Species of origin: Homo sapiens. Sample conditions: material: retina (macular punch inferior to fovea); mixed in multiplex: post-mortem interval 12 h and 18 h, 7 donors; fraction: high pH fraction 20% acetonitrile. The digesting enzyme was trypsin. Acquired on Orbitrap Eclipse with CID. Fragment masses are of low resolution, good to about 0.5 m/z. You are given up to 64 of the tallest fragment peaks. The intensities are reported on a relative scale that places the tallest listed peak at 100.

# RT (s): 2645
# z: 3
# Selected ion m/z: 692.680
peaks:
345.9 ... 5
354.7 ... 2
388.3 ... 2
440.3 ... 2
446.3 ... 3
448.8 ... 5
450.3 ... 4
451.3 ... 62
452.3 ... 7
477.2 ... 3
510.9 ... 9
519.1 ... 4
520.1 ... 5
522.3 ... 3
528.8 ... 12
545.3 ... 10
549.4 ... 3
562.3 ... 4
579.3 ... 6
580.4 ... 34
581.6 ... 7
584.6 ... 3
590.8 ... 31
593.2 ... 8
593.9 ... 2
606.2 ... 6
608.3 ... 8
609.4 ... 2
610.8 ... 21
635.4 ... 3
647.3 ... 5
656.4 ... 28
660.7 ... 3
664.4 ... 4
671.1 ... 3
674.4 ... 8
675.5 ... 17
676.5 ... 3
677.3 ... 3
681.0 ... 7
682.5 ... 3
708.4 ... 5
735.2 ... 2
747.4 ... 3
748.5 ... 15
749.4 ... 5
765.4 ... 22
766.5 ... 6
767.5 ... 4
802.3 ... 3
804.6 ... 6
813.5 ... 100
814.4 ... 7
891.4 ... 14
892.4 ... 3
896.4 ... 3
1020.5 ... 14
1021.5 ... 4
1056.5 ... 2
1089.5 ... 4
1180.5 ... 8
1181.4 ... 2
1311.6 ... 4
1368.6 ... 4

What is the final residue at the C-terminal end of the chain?
K = lysine.

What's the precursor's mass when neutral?
It comes to 2075.018 Da, via (m/z − 1.00728) × 3.

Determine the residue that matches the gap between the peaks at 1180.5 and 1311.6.
The spacing of 131.1 matches methionine (M), whose residue mass is 131.0.

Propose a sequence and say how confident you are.
[+304.2071]-STDSPVEC[+57.0215]MGQEK[+304.2071], 99%

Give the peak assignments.
813.5 b12^2+ | 451.3 y1 | 580.4 y2 | 590.8 b8^2+ | 656.4 b9^2+ | 765.4 y4 | 748.5 b11^2+ or y4-17 | 1020.5 b7 | 891.4 b6 | 528.8 y6^2+ | 510.9 b7^2+ | 608.3 b3 | 1180.5 b8 | 593.2 y7^2+ | 452.3 y1 iso1 | 766.5 y4 iso1 | 708.4 y3 | 448.8 y5^2+ | 647.3 b9-18^2+ | 1021.5 b7 iso1 | 1311.6 b9 | 1368.6 b10 | 562.3 y2-18 | 446.3 b6^2+ | 892.4 b6 iso1 | 677.3 b4-18 | 896.4 y5 | 747.4 y4-18 | 1181.4 b8 iso1 | 1056.5 y6 | 609.4 b3 iso1 | 354.7 y3^2+

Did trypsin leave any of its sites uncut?
Count: 0.